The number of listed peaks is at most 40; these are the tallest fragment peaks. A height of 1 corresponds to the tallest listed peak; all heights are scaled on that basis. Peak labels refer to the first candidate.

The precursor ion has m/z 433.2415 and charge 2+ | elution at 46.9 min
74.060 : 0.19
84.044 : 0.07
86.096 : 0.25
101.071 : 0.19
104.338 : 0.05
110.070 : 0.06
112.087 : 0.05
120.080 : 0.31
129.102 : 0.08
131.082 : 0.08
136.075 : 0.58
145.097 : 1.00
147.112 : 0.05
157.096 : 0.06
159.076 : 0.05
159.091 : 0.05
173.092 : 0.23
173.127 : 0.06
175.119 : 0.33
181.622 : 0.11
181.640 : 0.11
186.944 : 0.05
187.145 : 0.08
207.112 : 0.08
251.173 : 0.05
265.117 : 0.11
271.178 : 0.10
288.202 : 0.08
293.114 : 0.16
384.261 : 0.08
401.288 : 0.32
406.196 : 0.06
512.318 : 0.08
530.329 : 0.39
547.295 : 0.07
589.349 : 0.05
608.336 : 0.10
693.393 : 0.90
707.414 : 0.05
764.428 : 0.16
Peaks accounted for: 74.060 is a1; 84.044 is E-H2O immonium; 86.096 is L/I immonium; 112.087 is R-NH3 immonium; 136.075 is Y immonium; 145.097 is a2; 173.092 is b2; 175.119 is y1; 265.117 is int(YE-CO); 271.178 is y2-NH3; 288.202 is y2; 293.114 is int(YE); 384.261 is y3-NH3; 401.288 is y3; 406.196 is int(YEL); 512.318 is y4-H2O; 530.329 is y4; 693.393 is y5; 764.428 is y6
Assignment: TAYELIR
Confidence: fair, 75%
Close rivals: TAYELLR - speculative, 25%
The sequence fits with Ile and with Leu.
Measured neutral mass: 864.468 Da

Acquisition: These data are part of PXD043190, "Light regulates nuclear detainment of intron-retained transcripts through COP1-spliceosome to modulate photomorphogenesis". The origin of the sample is Arabidopsis thaliana. The protease used was trypsin. The measurements used Orbitrap Fusion as the mass spectrometer and HCD for fragmentation.